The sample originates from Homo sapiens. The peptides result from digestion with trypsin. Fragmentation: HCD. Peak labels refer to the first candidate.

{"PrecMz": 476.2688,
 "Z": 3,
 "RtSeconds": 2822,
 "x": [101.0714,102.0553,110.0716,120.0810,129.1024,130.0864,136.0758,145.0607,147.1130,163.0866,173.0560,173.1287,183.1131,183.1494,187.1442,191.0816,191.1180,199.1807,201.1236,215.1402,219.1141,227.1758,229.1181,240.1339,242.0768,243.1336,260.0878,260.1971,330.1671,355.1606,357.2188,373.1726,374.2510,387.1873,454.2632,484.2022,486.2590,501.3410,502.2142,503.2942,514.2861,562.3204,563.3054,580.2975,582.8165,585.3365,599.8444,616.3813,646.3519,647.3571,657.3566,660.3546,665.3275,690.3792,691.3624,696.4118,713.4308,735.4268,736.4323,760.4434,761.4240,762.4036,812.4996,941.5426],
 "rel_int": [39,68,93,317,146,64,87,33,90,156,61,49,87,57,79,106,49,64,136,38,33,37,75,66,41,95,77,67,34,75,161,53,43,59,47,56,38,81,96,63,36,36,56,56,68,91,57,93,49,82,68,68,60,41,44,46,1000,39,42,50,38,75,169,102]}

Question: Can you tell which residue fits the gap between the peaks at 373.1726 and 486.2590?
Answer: The peaks are 113.0864 apart, matching leucine or isoleucine (L/I) with residue mass 113.0841.

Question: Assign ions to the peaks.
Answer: 147.1130 y1 +K; 374.2510 y3 +RA; 503.2942 y4 +E; 616.3813 y5 +L; 713.4308 y6 +P; 357.2188 y6^2; 812.4996 y7 +V; 941.5426 y8 +E; 599.8444 y11^2 +GSL; 657.3566 y12^2 +D; 229.1181 b2 +ID; 373.1726 b4 +GS; 486.2590 b5 +L; 129.1024 y1-H2O; 130.0864 y1-NH3; 355.1606 b4-H2O; 201.1236 a2; 145.0607 int GS; 173.0560 int DG; 215.1402 int LE-CO; 242.0768 int DGS-H2O; 243.1336 int LE; 260.0878 int DGS; 330.1671 int SLE; 387.1873 int GSLE; 102.0553 immonium E

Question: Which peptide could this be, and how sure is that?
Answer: IDGSLEVPLERAK
Confidence: firm

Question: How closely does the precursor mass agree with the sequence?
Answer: Calculated m/z: 476.2682; error: +1.3 ppm.